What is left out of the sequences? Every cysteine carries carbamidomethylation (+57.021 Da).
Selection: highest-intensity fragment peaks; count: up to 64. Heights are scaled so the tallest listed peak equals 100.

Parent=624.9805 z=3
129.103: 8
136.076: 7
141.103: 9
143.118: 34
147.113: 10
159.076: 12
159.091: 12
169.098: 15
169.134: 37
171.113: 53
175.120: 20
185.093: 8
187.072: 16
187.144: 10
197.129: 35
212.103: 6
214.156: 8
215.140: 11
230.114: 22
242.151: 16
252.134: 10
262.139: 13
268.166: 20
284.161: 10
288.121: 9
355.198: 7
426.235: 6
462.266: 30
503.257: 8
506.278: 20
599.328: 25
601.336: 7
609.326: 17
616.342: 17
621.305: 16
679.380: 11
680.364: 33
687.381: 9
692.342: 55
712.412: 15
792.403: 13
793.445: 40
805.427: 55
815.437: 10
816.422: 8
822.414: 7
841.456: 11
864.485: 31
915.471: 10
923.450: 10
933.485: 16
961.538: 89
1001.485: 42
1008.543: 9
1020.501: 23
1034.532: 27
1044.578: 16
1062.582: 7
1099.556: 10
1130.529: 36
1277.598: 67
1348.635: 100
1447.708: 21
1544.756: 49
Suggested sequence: VAASPVAFECELHSTVR
Reliability: confident, 99%
Modified residues: only the fixed ones | Theoretical neutral mass: 1871.9200 Da | Intensity explained: 43% | From protein: Flavin reductase like domain protein (SRIMR7_36405, A0ABY3ZCY3) | Location: 123-139 | Organism: Streptomyces rimosus | Measured neutral mass: 1871.920 Da
Annotated peaks:
129.103: 8 none
136.076: 7 none
141.103: 9 none
143.118: 34 a2
147.113: 10 none
159.076: 12 none
159.091: 12 none
169.098: 15 none
169.134: 37 none
171.113: 53 b2
175.120: 20 y1
185.093: 8 none
187.072: 16 none
187.144: 10 none
197.129: 35 none
212.103: 6 int. AAS-H2O
214.156: 8 a3
215.140: 11 none
230.114: 22 int. AAS
242.151: 16 b3
252.134: 10 none
262.139: 13 none
268.166: 20 int. PVA
284.161: 10 int. SPV
288.121: 9 none
355.198: 7 int. ASPV
426.235: 6 b5
462.266: 30 y4
503.257: 8 none
506.278: 20 none
599.328: 25 y5
601.336: 7 none
609.326: 17 none
616.342: 17 none
621.305: 16 none
679.380: 11 none
680.364: 33 none
687.381: 9 none
692.342: 55 none
712.412: 15 y6
792.403: 13 none
793.445: 40 none
805.427: 55 none
815.437: 10 none
816.422: 8 none
822.414: 7 none
841.456: 11 y7
864.485: 31 none
915.471: 10 none
923.450: 10 none
933.485: 16 none
961.538: 89 none
1001.485: 42 y8
1008.543: 9 none
1020.501: 23 none
1034.532: 27 none
1044.578: 16 none
1062.582: 7 none
1099.556: 10 none
1130.529: 36 y9
1277.598: 67 y10
1348.635: 100 y11
1447.708: 21 y12
1544.756: 49 y13

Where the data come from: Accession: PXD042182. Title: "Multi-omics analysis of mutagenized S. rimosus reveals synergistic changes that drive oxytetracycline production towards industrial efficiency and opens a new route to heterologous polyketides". The sample was obtained from Streptomyces rimosus subsp. rimosus. Experimental condition: material: cells. The peptides result from digestion with trypsin. Spectra were acquired on Q Exactive HF. Charge deconvolution was applied to those fragments whose charge was readable.